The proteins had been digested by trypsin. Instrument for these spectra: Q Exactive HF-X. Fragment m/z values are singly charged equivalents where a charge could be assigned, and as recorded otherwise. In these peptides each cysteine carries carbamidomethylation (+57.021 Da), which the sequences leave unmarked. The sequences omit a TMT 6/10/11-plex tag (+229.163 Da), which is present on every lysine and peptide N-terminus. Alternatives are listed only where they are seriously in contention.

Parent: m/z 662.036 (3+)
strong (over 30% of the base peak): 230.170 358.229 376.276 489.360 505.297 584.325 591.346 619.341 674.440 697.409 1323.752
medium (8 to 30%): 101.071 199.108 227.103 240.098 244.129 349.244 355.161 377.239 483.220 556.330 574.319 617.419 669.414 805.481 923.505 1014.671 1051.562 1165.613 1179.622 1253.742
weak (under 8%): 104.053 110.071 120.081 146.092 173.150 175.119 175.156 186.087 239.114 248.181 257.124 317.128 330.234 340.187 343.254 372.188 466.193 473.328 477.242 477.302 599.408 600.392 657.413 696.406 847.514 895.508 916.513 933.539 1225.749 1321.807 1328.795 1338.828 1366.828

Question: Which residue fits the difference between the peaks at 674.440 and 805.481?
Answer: The step is 131.041; methionine (M) has residue mass 131.040 and matches it.

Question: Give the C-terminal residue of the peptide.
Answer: K = lysine.

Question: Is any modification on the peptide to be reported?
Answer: None.

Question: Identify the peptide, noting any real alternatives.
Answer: QPELPEQQMGQLK (99%)

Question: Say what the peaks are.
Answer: 101.071 = immonium Q | 104.053 = immonium M | 186.087 = int. GQ | 199.108 = int. PE-CO | 227.103 = int. PE | 230.170 = intact tag | 257.124 = int. QQ | 317.128 = int. QMG | 330.234 = a1 | 340.187 = int. PEL | 355.161 = int. PEQ | 358.229 = b1 | 376.276 = y1 | 483.220 = int. PEQQ | 489.360 = y2 | 556.330 = a3 | 584.325 = b3 | 599.408 = y3-H2O | 600.392 = y3-NH3 | 617.419 = y3 | 657.413 = y4-NH3 | 669.414 = a4 | 674.440 = y4 | 697.409 = b4 | 805.481 = y5 | 895.508 = a6 | 916.513 = y6-NH3 | 923.505 = b6 | 933.539 = y6 | 1051.562 = b7 | 1179.622 = b8

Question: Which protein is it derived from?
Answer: Involucrin (IVL, P07476), residues 302 to 314.

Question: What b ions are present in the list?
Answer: b1, b3, b4, b6, b7 and b8.